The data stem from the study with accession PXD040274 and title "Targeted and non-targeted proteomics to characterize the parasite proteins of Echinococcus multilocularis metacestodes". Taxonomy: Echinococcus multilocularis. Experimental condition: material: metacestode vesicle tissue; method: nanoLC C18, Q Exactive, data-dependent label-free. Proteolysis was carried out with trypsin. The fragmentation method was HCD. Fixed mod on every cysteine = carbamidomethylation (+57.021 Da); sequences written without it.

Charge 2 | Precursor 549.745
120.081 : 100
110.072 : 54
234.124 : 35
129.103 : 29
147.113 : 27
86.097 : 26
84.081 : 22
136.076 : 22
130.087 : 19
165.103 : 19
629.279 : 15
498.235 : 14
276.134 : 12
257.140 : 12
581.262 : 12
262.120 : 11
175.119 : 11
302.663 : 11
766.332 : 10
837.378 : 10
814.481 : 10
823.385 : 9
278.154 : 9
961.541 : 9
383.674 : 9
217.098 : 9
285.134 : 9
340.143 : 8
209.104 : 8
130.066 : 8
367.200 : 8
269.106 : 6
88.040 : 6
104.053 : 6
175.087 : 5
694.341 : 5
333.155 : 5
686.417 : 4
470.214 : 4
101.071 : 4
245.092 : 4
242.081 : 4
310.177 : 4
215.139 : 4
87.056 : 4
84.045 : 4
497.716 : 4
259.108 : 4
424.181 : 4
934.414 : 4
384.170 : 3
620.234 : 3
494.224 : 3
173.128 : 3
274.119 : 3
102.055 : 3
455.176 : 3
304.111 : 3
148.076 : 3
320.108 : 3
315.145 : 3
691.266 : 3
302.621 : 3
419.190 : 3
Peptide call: NFAHMMGYK [99%]
Matched intensity: 64% | Bond coverage: 7 of 8 | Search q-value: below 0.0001 | Source protein: Citrate synthase (EmuJ_001028500, A0A068YK77) | Location: 240-248 | Order not shown by the fragments: N1-F2
Peaks accounted for: 84.081: imm. K-NH3 | 87.056: a(1) | 104.053: imm. M | 110.072: imm. H | 120.081: imm. F | 129.103: y(1)-H2O | 130.087: y(1)-NH3 | 136.076: imm. Y | 147.113: y(1) | 209.104: internal-AH | 234.124: a(2) | 245.092: b(2)-NH3 | 262.120: b(2) | 269.106: internal-HM | 310.177: y(2) | 315.145: y(5) 2+ | 320.108: internal-MMG | 333.155: b(3) | 340.143: internal-AHM | 367.200: y(3) | 383.674: y(6) 2+ | 419.190: y(7) 2+ | 470.214: b(4) | 498.235: y(4) | 629.279: y(5) | 766.332: y(6) | 837.378: y(7)